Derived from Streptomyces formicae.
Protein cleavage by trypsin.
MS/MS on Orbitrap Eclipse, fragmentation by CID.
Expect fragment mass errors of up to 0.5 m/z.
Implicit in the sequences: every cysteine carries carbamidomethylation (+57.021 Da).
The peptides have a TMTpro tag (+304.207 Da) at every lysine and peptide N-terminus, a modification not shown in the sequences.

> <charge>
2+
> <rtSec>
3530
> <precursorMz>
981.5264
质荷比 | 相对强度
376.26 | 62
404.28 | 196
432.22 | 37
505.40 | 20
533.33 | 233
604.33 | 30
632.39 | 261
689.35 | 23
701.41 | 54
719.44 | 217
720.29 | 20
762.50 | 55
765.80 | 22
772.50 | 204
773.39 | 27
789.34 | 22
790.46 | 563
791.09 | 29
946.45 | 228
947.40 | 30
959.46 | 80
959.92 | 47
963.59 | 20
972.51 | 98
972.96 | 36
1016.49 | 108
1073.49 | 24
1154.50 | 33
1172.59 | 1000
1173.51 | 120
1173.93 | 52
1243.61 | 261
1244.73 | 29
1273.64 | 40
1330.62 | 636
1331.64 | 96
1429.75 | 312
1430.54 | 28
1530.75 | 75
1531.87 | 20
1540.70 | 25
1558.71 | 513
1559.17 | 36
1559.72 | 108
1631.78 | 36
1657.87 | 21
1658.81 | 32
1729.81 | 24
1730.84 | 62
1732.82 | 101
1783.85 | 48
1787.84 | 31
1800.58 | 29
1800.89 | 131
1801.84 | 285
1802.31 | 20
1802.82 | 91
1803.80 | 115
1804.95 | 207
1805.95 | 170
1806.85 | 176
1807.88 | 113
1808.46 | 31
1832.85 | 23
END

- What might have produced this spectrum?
  VEVSAPEGVTQETVGR
Chance of being right: 0.99
Alternative assignments: n/a

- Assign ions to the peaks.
  * 376.26 = a1
* 404.28 = b1
* 432.22 = y4
* 505.40 = a2
* 533.33 = b2
* 604.33 = a3
* 632.39 = b3
* 689.35 = y6
* 701.41 = b4-H2O
* 719.44 = b4
* 720.29 = b4 M+1
* 762.50 = a5
* 772.50 = b5-H2O
* 790.46 = b5 or y7
* 946.45 = y9
* 947.40 = y9 M+1
* 972.51 = p-H2O^2
* 1016.49 = b7
* 1073.49 = b8
* 1172.59 = y11
* 1173.51 = y11 M+1
* 1243.61 = y12
* 1244.73 = y12 M+1
* 1273.64 = b10
* 1330.62 = y13
* 1331.64 = y13 M+1
* 1429.75 = y14
* 1530.75 = b12
* 1531.87 = b12 M+1
* 1540.70 = y15-H2O
* 1558.71 = y15
* 1631.78 = b13
* 1730.84 = b14
* 1787.84 = b15

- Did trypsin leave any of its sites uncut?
  No missed cleavages.

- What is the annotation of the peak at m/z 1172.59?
  m/z 1172.59 = y11; the last 11 residues (PEGVTQETVGR), charge 1+.

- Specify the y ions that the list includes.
  y4, y6, y9, y11, y12, y13, y14 and y15.